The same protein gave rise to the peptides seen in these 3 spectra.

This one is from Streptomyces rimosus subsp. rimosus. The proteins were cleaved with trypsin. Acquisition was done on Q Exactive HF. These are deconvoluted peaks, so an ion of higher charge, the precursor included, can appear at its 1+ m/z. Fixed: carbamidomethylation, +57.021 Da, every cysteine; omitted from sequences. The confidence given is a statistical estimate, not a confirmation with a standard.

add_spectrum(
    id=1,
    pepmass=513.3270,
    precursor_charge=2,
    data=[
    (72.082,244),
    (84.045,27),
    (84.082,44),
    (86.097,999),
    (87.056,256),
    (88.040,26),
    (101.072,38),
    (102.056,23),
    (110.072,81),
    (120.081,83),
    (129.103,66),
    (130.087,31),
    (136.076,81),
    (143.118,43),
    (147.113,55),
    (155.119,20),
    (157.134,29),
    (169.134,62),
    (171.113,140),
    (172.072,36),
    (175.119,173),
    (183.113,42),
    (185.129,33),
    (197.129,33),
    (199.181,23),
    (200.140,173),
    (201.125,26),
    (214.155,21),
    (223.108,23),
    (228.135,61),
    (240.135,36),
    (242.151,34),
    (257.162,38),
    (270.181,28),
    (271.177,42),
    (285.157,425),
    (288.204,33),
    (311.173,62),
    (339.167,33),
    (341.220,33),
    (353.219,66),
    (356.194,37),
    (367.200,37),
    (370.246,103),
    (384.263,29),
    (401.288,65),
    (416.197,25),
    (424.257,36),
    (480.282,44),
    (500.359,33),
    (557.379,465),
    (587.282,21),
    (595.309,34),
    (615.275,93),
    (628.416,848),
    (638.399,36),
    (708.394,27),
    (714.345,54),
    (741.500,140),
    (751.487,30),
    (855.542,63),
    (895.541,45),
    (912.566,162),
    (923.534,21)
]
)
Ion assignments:
  72.08 immonium V
  86.10 immonium L/I
  87.06 immonium N
  143.12 a2
  157.13 internal IA-CO
  171.11 b2
  172.07 internal GN
  175.12 y1
  185.13 internal IA
  200.14 internal NI-CO
  228.14 internal NI
  242.15 internal IAG
  257.16 a3
  270.18 internal GVL
  271.18 y2-NH3
  285.16 b3
  288.20 y2
  341.22 internal IAGV
  356.19 internal GNIA
  384.26 y3-NH3
  401.29 y3
  500.36 y4
  557.38 y5
  628.42 y6
  741.50 y7
  855.54 y8
  895.54 y9-NH3
  912.57 y9
Call: LGNIAGVLIR
Posterior probability: 0.99
Could also be: none found

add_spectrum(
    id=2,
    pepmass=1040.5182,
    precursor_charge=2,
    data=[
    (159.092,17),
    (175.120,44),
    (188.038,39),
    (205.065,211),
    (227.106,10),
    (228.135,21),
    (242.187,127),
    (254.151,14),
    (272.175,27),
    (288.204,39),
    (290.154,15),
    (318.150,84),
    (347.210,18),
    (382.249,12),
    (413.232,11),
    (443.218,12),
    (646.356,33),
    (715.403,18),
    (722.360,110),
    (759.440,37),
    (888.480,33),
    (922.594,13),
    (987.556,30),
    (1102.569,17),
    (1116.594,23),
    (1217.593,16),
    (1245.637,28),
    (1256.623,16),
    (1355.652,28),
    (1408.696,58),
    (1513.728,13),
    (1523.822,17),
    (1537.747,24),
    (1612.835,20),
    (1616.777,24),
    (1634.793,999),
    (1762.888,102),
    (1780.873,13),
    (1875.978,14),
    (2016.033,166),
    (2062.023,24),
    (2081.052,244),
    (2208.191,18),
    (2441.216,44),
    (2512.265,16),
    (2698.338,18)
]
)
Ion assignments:
  175.12 y1
  205.07 b2
  242.19 internal LK
  254.15 b3-CH4SO
  288.20 y2
  290.15 a3
  318.15 b3
  382.25 b4-CH4SO
  646.36 y6
  759.44 y7
  888.48 y8
  987.56 y9
  1116.59 y10
  1245.64 y11
  1408.70 y12
  1537.75 y13
  1616.78 y14-H2O
  1634.79 y14
  1762.89 y15
  1875.98 y16
Call: GM[Oxidation]LKPEYEEVELGTAEIR
Posterior probability: 0.99
Could also be: none found

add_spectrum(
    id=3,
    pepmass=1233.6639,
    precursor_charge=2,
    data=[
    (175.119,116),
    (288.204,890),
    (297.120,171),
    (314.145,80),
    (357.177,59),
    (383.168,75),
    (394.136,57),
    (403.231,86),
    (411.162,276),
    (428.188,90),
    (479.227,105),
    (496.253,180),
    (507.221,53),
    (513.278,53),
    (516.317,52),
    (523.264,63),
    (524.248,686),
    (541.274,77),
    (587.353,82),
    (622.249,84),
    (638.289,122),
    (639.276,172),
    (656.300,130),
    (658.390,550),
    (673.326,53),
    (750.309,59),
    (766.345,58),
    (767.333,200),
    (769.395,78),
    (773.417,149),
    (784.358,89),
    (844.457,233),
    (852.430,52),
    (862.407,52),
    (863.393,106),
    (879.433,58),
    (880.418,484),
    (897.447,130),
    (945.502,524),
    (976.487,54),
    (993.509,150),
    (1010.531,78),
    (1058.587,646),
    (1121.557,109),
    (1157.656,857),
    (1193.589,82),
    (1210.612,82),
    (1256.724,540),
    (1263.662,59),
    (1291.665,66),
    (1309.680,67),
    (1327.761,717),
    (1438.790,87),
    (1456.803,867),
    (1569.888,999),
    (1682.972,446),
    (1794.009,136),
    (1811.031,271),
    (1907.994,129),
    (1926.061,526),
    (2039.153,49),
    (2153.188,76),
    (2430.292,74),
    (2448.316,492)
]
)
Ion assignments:
  175.12 y1
  288.20 y2
  297.12 b3-NH3
  314.15 b3
  357.18 internal IDQ
  403.23 y3
  411.16 b4-NH3
  428.19 b4
  513.28 a5
  516.32 y4
  523.26 b5-H2O
  524.25 b5-NH3
  541.27 b5
  587.35 y5
  638.29 b6-H2O
  639.28 b6-NH3
  656.30 b6
  658.39 y6
  766.35 b7-H2O
  767.33 b7-NH3
  773.42 y7
  784.36 b7
  844.46 y8
  879.43 b8-H2O
  880.42 b8-NH3
  897.45 b8
  945.50 y9
  993.51 b9-NH3
  1010.53 b9
  1058.59 y10
  1121.56 b10-H2O
  1157.66 y11
  1193.59 b11-NH3
  1210.61 b11
  1256.72 y12
  1291.67 b12-H2O
  1309.68 b12
  1327.76 y13
  1438.79 y14-H2O
  1456.80 y14
  1569.89 y15
  1682.97 y16
  1794.01 y17-NH3
  1811.03 y17
  1926.06 y18
  2039.15 y19
  2153.19 y20
Call: QGQNIDQLLEAVVLTADAALDLR
Posterior probability: 0.99
Could also be: none found

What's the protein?
Translation initiation factor IF-2 (infB, A0ABY3YYQ4).

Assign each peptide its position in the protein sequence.
QGQNIDQLLEAVVLTADAALDLR (662-684), GMLKPEYEEVELGTAEIR (912-929), LGNIAGVLIR (937-946).

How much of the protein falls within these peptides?
51 out of 1017 residues (5%).